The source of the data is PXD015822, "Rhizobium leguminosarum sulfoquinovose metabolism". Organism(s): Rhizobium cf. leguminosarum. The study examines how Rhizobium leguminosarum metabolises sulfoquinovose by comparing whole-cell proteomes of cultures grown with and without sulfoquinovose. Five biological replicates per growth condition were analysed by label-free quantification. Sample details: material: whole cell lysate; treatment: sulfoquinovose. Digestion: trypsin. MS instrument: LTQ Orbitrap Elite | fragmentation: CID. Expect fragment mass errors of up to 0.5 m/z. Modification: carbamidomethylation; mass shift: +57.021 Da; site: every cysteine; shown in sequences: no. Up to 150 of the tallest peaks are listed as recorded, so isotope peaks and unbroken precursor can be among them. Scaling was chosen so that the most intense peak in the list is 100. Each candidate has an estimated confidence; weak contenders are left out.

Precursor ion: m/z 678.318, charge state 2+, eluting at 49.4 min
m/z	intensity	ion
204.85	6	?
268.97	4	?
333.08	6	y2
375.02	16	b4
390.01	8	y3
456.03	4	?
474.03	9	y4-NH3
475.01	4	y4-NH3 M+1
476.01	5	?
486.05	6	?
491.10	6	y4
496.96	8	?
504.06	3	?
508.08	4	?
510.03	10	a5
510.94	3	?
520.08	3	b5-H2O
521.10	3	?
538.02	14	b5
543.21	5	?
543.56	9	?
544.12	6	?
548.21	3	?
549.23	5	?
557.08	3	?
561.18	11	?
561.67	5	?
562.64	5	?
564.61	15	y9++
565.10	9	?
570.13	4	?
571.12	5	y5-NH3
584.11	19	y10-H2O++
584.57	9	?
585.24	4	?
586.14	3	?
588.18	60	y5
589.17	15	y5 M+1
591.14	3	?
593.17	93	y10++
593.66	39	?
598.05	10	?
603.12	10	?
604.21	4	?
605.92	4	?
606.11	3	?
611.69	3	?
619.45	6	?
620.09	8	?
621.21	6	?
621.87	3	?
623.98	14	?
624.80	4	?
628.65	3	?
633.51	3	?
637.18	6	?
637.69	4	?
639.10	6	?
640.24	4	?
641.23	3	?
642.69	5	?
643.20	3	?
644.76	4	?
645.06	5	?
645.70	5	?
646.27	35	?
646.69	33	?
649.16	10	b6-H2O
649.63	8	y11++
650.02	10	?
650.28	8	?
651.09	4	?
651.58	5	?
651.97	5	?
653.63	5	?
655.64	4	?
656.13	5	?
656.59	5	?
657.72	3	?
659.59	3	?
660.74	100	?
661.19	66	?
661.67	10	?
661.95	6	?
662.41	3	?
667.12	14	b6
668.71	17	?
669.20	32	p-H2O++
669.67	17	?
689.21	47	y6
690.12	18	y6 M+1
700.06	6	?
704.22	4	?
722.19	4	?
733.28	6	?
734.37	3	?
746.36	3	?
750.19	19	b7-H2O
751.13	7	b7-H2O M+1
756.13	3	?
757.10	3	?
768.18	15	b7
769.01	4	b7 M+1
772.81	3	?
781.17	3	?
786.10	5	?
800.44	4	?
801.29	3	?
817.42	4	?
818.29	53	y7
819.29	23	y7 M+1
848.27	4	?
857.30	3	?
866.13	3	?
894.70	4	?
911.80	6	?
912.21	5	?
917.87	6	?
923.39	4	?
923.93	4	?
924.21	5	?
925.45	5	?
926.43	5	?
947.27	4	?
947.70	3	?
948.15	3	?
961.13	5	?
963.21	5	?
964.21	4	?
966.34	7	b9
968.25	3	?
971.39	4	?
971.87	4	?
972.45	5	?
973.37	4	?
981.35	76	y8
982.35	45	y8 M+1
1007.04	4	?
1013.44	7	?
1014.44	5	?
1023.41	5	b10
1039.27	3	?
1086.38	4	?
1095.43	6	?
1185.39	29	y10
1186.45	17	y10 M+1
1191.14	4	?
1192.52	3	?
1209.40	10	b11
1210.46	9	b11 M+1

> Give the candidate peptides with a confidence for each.
GIGM(ox)YETPTGWK
Est. probability: 99%

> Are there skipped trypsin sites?
No missed sites.